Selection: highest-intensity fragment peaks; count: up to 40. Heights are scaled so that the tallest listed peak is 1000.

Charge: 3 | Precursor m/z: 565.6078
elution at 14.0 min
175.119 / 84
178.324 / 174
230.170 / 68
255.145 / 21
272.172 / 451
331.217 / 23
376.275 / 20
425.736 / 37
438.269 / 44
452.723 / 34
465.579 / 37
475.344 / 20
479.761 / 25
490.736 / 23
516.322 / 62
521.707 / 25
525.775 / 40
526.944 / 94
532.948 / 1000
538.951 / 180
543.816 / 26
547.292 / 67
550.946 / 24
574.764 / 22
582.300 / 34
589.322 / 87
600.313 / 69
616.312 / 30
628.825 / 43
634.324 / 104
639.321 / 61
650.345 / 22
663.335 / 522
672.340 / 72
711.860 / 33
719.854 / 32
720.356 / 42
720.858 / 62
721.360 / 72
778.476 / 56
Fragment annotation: {"y1 +R": 175.12, "y2 +P": 272.17, "y11(2+)": 574.76, "b1 +[+229.1629]-T": 331.22, "b3 +SE": 547.29, "b4 +S": 634.32, "b7(2+) +PAR": 479.76, "b10(2+) +GPS": 600.31, "b11(2+) +G": 628.83, "y2-NH3": 255.15, "y6-H3PO4": 582.30, "y7-H3PO4": 639.32, "y11-H3PO4(2+)": 525.78, "b4-H2O": 616.31, "b12-H3PO4(2+)": 663.34, "b13-H3PO4(2+)": 711.86, "precursor-H3PO4(3+)": 532.95, "cleaved tag": 230.17}
Peptide matches:
1) [+229.1629]-TSESPARGPSGS[+79.9663]PR - 0.99
Mods: a TMT 6/10/11-plex tag on the N-terminus and phosphorylation on S12
Calculated monoisotopic mass: 1693.7988 Da
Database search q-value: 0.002
Organism: Mus musculus
Measured neutral mass: 1693.802 Da
Order not fixed by the main ion series: S2-E3, P5-R7, G8-S10

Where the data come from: The sample was taken from Mus musculus. Experimental condition: strain: C57BL/6J; material: quadriceps muscle; extract: TiO2 phosphopeptide enrichment (acetyl-lysine flow-through); sex: male; mixed groups: young, aged, aged + Corylin, pooled reference. Cleaved with trypsin. The measurements were made on Orbitrap Fusion Lumos.